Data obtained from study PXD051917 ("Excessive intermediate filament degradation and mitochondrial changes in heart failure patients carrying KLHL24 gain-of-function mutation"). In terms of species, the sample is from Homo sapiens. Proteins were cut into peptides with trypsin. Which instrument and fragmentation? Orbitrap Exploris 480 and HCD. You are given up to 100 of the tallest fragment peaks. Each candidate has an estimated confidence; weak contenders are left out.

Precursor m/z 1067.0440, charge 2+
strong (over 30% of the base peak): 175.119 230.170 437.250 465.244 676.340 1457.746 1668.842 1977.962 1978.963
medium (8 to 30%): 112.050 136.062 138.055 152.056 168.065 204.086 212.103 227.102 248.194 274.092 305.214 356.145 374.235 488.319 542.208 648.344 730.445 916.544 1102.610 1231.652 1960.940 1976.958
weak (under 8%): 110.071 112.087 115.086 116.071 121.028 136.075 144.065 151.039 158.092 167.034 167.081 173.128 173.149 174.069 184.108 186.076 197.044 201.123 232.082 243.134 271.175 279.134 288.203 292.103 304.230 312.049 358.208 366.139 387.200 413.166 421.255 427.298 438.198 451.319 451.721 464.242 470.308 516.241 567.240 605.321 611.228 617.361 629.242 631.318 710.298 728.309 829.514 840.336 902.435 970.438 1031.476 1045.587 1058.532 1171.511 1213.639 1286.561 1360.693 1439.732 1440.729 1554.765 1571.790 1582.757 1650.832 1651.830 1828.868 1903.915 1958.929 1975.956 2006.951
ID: (+304.21)-C(+57.02)PNPEEGESVLELSLR - 0.99
Formula: C84[13C]7H150N22[15N]2O32S
Intensity explained: 59%
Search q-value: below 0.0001
From protein: Glucose 1,6-bisphosphate synthase (PGM2L1, Q6PCE3)
Position in protein: 303-318
Peak identities: {"imm R-17": 112.087, "y1-17": 158.092, "int(LS-28)": 173.128, "y1": 175.119, "int(PN-28)": 184.108, "int(LS)": 201.123, "int(PN)": 212.103, "int(PE)": 227.102, "int(LE)": 243.134, "y2-17": 271.175, "y2": 288.203, "whole tag": 305.214, "int(PEE)": 356.145, "y3-17": 358.208, "int(PEEG)": 413.166, "a1": 437.250, "int(PNPE)": 438.198, "b1": 465.244, "y4-18": 470.308, "y4": 488.319, "int(PEEGE)": 542.208, "int(PNPEE)": 567.240, "y5": 617.361, "int(PEEGES)": 629.242, "a3": 648.344, "b3": 676.340, "y6": 730.445, "y7": 829.514, "b5": 902.435, "y8": 916.544, "b6": 1031.476, "y9": 1045.587, "precursor-17^2": 1058.532, "y10": 1102.610, "y11-18": 1213.639, "y11": 1231.652, "b9-18": 1286.561, "y12": 1360.693, "y13-18": 1439.732, "y13-17": 1440.729, "y13": 1457.746, "y14-17": 1554.765, "y14": 1571.790, "y15-18": 1650.832, "y15-18 iso1": 1651.830, "y15": 1668.842, "b14-17": 1828.868}